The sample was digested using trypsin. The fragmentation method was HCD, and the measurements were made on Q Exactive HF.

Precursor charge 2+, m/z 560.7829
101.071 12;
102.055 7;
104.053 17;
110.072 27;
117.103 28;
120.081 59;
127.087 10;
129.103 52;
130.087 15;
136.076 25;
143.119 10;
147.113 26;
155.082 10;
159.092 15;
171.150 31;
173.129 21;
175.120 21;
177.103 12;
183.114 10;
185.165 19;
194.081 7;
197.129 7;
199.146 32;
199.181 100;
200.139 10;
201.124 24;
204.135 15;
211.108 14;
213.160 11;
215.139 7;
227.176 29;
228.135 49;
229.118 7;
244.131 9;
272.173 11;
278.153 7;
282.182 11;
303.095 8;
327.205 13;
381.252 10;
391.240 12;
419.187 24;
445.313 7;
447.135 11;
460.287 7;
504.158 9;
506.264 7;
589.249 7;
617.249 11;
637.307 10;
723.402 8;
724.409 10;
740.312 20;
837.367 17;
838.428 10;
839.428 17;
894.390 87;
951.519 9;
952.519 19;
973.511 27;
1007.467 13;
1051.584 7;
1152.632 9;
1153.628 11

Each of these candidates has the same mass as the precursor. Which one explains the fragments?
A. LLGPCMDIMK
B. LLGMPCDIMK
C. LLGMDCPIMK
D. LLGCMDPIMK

The answer is A. Matched b and y ion counts: 12 for A, 9 for B, 8 for C and 8 for D.

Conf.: 99%
Peaks accounted for: imm(M) = 104.05, y1-H2O = 129.10, y1-NH3 = 130.09, y1 = 147.11, a2 = 199.18, b2 = 227.18, y2 = 278.15, b4 = 381.25, y3 = 391.24, y7++ = 419.19, int. PCMD = 447.14, y4 = 506.26, y5 = 637.31, y6 = 740.31, y7 = 837.37, y8 = 894.39, y9 = 1007.47